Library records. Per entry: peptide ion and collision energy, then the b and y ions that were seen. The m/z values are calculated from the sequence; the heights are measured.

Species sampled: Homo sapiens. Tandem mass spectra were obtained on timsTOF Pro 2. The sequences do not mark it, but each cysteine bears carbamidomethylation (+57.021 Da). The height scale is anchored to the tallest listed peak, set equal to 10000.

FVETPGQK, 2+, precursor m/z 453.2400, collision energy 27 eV
758.404 | 5581 (y7)
659.336 | 10000 (y6)
530.293 | 4856 (y5)
429.246 | 9492 (y4)
332.193 | 8843 (y3)
247.144 | 8188 (b2)

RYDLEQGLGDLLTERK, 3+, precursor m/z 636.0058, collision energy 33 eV
1260.622 | 1475 (b11)
1229.685 | 3186 (y11)
1147.538 | 4395 (b10)
1101.626 | 2686 (y10)
1044.605 | 5898 (y9)
1032.511 | 1858 (b9)
975.489 | 1652 (b8)
931.521 | 3040 (y8)
880.452 | 3333 (b15++)
874.499 | 3127 (y7)
862.405 | 8525 (b7)
805.384 | 2979 (b6)
759.472 | 5723 (y6)
737.880 | 2891 (b13++)
687.357 | 3777 (b12++)
677.325 | 8022 (b5)
646.388 | 10000 (y5)
630.815 | 2212 (b11++)
615.346 | 4661 (y11++)
574.273 | 4189 (b10++)
551.317 | 2242 (y10++)
548.283 | 7490 (b4)
533.304 | 3982 (y4)
522.806 | 3008 (y9++)
516.759 | 3657 (b9++)
466.264 | 2507 (y8++)
435.199 | 2979 (b3)
432.257 | 1918 (y3)
431.706 | 5723 (b7++)
403.196 | 2832 (b6++)
380.240 | 679 (y6++)
339.166 | 3540 (b5++)
323.698 | 3865 (y5++)
303.214 | 708 (y2)

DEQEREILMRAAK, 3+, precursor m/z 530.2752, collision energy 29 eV
931.539 | 4150 (y8)
900.406 | 2766 (b7)
802.497 | 1937 (y7)
787.322 | 5220 (b6)
737.396 | 1621 (y12++)
721.856 | 5415 (b12++)
689.413 | 5693 (y6)
686.338 | 2649 (b11++)
672.874 | 8657 (y11++)
658.279 | 3201 (b5)
650.819 | 5259 (b10++)
608.845 | 4150 (y10++)
576.329 | 4663 (y5)
544.324 | 5376 (y9++)
445.288 | 2372 (y4)
401.752 | 3992 (y7++)
394.164 | 6919 (b6++)
373.135 | 4387 (b3)
345.210 | 10000 (y6++)
329.643 | 4268 (b5++)
245.077 | 2886 (b2)

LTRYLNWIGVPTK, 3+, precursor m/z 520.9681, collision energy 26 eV
947.510 | 5596 (b7)
761.430 | 9648 (b6)
724.406 | 6992 (y12++)
707.896 | 5522 (b12++)
614.387 | 4126 (y6)
501.303 | 7202 (y5)
474.259 | 8042 (b7++)
381.219 | 10000 (b6++)

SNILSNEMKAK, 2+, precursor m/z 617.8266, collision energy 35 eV
1033.571 | 2781 (y9)
1017.503 | 2747 (b9)
920.487 | 8521 (y8)
807.403 | 10000 (y7)
720.371 | 3521 (y6)
606.328 | 3909 (y5)
477.285 | 1620 (y4)
428.250 | 2922 (b4)
346.245 | 2781 (y3)
315.166 | 4365 (b3)

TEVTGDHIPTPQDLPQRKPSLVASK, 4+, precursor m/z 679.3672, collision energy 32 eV
1142.624 | 5933 (y21++)
1051.505 | 3506 (b10)
988.070 | 2727 (y18++)
931.528 | 6929 (y17++)
883.002 | 4458 (y16++)
853.405 | 2338 (b8)
832.478 | 4155 (y15++)
740.321 | 4070 (b7)
719.922 | 4502 (y13++)
701.419 | 3896 (y7)
662.409 | 4719 (y12++)
605.867 | 3723 (y11++)
603.262 | 5586 (b6)
475.733 | 3896 (b9++)
431.214 | 5283 (b4)
427.206 | 4243 (b8++)
370.664 | 10000 (b7++)
330.166 | 3247 (b3)
231.098 | 4199 (b2)

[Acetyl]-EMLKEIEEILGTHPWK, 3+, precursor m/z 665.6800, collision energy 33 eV
1209.626 | 4353 (y10)
1080.584 | 5850 (y9)
951.541 | 7007 (y8)
915.449 | 2517 (b7)
790.428 | 8027 (y13++)
786.407 | 5239 (b6)
783.398 | 4558 (b13++)
726.380 | 9590 (y12++)
673.323 | 9727 (b5)
668.352 | 5576 (y5)
661.859 | 10000 (y11++)
605.317 | 8027 (y10++)
579.292 | 4014 (b9++)
544.280 | 5376 (b4)
540.795 | 7280 (y9++)

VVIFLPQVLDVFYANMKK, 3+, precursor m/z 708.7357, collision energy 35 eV
1455.766 | 956 (y12)
1228.639 | 8696 (y10)
1115.555 | 4521 (y9)
1000.528 | 1913 (y8)
901.460 | 4871 (y7)
833.455 | 6606 (y14++)
776.913 | 10000 (y13++)
728.387 | 4783 (y12++)
664.358 | 9307 (y11++)